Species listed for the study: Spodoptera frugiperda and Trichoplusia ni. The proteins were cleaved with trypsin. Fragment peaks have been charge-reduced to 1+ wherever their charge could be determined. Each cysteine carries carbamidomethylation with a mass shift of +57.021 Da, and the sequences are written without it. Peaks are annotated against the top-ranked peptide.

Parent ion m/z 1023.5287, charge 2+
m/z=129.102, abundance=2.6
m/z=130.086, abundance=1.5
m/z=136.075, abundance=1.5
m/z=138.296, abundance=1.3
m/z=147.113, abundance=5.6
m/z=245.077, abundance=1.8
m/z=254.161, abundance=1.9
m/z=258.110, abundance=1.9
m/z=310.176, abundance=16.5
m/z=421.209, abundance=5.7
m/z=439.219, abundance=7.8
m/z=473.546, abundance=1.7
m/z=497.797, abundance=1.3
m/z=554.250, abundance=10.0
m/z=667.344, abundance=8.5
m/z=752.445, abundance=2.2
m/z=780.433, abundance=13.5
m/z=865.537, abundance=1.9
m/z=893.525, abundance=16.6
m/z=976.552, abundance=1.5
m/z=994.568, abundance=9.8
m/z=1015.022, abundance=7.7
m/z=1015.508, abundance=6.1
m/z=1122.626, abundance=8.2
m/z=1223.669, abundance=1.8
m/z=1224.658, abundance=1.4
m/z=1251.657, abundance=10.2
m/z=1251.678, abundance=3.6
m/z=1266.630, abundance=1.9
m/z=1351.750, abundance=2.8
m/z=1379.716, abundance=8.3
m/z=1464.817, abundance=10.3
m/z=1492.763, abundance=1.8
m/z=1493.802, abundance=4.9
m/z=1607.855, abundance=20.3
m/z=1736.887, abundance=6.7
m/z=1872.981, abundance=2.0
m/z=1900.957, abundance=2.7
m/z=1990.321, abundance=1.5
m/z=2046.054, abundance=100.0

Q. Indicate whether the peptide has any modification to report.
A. No, none.

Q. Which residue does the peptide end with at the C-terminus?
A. Lysine, written K.

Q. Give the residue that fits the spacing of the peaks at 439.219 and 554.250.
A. The gap comes to 115.031. The residue that fits is aspartate (D), residue mass 115.027.

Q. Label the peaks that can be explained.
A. 147.113 -> y1 +K, 310.176 -> y2 +Y, 439.219 -> y3 +E, 554.250 -> y4 +D, 1266.630 -> y10, 254.161 -> b2 +RP, 667.344 -> b6, 780.433 -> b7 +I, 893.525 -> b8 +L, 994.568 -> b9 +T, 497.797 -> b9^2, 1122.626 -> b10 +Q, 1251.678 -> b11 +E, 1379.716 -> b12 +Q, 1607.855 -> b14 +ID, 1736.887 -> b15 +E, 129.102 -> y1-H2O, 130.086 -> y1-NH3, 421.209 -> y3-H2O, 976.552 -> b9-H2O, 752.445 -> a7, 1223.669 -> a11, 1015.022 -> precursor-NH3^2, 2046.054 -> precursor, 245.077 -> int. DE, 258.110 -> int. EQ, 136.075 -> Y immonium

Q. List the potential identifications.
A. RPGEQVILTQEQIDEYK, probability 99%

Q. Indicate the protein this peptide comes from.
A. Steroidogenic acute regulatory protein-like isoform X1 (LOC118279646, A0A9R0E3J6, Spodoptera frugiperda), residues 241 to 257; number of other genes with the same peptide: 1.